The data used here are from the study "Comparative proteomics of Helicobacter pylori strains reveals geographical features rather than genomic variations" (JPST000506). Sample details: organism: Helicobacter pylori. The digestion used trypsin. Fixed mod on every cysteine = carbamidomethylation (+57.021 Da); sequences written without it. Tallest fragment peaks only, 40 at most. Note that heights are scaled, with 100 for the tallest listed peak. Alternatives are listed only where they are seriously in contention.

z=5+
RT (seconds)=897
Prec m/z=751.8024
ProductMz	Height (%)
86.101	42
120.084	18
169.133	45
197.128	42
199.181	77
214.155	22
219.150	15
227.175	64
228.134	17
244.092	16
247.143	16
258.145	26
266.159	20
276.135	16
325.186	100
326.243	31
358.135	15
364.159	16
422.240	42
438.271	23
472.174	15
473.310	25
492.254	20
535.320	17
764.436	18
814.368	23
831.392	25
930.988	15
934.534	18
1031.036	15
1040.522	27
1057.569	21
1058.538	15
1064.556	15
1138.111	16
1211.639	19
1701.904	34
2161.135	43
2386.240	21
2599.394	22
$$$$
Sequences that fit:
1. LIVFLNENNVPVQLTSISAPEHKFEGLTQIFQK via the M+1 peak [long shot, 25%]
Measured neutral mass: 3753.976 Da (M+1 peak)
Assigned peaks: 325.186 internal-PVQ, 199.181 a2, 227.175 b2, 169.133 internal-VP-28, 2161.135 y19, 197.128 internal-VP, 422.240 y3, 1701.904 y14, 326.243 b3, 258.145 y2-17, 473.310 b4, 438.271 internal-PVQL, 1057.569 b9, 266.159 internal-HK, 492.254 internal-PEHK, 120.084 imm F, 764.436 y6, 934.534 y8, 228.134 internal-LN, 535.320 y4, 364.159 internal-PEH, 276.135 internal-FQ, 244.092 internal-NE, 247.143 internal-VF, 219.150 internal-VF-28, 358.135 internal-NEN